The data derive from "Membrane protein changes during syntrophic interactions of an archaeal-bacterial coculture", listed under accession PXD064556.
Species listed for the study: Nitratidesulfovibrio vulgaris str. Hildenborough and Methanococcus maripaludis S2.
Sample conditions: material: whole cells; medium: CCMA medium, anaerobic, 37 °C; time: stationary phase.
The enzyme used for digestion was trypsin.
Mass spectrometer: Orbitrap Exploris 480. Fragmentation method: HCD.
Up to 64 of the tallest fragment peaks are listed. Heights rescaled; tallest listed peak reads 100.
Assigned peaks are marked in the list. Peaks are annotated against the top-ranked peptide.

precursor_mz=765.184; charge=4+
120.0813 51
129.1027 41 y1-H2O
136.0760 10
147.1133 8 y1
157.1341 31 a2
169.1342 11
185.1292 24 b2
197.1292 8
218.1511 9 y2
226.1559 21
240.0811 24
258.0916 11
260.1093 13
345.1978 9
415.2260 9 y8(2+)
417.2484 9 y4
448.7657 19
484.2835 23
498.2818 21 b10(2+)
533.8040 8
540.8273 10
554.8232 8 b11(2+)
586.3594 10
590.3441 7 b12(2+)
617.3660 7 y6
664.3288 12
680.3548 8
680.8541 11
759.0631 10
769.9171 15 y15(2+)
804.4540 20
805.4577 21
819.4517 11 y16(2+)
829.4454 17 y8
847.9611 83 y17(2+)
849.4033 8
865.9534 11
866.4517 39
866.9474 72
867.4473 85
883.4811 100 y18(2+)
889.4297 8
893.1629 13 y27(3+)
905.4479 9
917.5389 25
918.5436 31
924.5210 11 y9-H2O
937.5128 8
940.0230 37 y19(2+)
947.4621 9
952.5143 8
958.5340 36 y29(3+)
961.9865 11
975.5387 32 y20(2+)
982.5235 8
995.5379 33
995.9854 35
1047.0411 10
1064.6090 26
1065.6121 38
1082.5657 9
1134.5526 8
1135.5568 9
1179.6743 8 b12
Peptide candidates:
- LAPVNTKVDGIAIAGVAQGPKDIPDTVAQAK 90%
Calculated mass: 3056.6870 Da | Bonds covered: 14 of 30 | Source protein: H(2)/formate:CoB-CoM heterodisulfide,ferredoxin reductase subunit A (hdrA, Q6LWL2) | Residues: 525-555 | Observed mass: 3056.707 Da